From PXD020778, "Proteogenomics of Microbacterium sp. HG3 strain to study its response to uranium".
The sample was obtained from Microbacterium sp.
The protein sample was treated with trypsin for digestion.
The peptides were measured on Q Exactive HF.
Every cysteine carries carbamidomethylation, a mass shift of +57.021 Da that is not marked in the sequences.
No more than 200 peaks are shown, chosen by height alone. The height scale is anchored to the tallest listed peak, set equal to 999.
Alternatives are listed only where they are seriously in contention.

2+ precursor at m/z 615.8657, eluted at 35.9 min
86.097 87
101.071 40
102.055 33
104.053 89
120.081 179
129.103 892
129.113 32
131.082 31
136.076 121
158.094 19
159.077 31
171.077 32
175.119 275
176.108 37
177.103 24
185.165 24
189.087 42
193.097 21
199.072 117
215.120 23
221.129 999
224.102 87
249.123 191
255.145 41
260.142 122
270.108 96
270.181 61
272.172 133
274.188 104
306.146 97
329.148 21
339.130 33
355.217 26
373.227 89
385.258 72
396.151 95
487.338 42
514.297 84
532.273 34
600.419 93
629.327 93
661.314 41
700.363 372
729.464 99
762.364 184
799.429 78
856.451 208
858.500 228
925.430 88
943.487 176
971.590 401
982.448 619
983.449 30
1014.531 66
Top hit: MKLEELALKR
Certainty: confident, 99%
Mods: none | Precursor error: +0.2 ppm | Bonds covered: 6 of 9
Ions assigned:
ion	m/z
L/I immonium	86.097
E immonium	102.055
M immonium	104.053
R immonium	129.113
y1-NH3	158.094
y1	175.119
b2	260.142
b3-H2O	355.217
b3	373.227
y4	487.338
y5	600.419
y6	729.464
y7	858.500
y8	971.590
Likely co-fragmented peptide: ESASGVADELPR (2+), giving y2 272.172, y3 385.258, y4 514.297, y5 629.327, y6 700.363, y7 799.429, y8 856.451, y9 943.487